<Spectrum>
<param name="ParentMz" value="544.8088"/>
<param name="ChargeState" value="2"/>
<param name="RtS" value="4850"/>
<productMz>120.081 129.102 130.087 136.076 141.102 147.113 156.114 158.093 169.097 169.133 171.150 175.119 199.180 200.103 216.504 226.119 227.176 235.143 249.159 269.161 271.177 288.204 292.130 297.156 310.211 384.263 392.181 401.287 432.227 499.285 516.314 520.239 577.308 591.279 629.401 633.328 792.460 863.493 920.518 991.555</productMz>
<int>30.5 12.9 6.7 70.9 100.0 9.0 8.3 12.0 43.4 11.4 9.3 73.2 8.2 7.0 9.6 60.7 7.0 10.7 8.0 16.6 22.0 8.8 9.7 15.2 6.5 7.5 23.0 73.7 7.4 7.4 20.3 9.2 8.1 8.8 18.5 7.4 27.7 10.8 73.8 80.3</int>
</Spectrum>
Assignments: y1 +R at 175.119; y2 +I at 288.204; y3 +I at 401.287; y4 +D at 516.314; y5 +L at 629.401; y6 +Y at 792.460; y7 +A at 863.493; y8 +G at 920.518; y9 +A at 991.555; b2 +PA at 169.097; b3 +G at 226.119; b4 +A at 297.156; y1-NH3 at 158.093; y2-NH3 at 271.177; y3-NH3 at 384.263; y4-NH3 at 499.285; a2 at 141.102; a4 at 269.161; internal-II-CO at 199.180; internal-AGA at 200.103; internal-II at 227.176; internal-GAY at 292.130; internal-YLD at 392.181; imm Y at 136.076
Possible peptides:
#1 PAGAYLDIIR | 0.99
Modifications: none; Chemical formula: C50H81N13O14; Calculated monoisotopic mass: 1087.6026 Da; Mass error: +0.4 ppm; Measured neutral mass: 1087.603 Da

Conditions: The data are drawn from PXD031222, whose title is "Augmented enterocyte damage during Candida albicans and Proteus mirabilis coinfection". The study's record names Candida albicans and Proteus mirabilis HI4320. Recorded for this sample: strain: HI4320; medium: KBM cell culture medium; treatment: none (unconditioned medium); time: 5 h. Digestion: trypsin. Analysis was carried out on Q Exactive HF.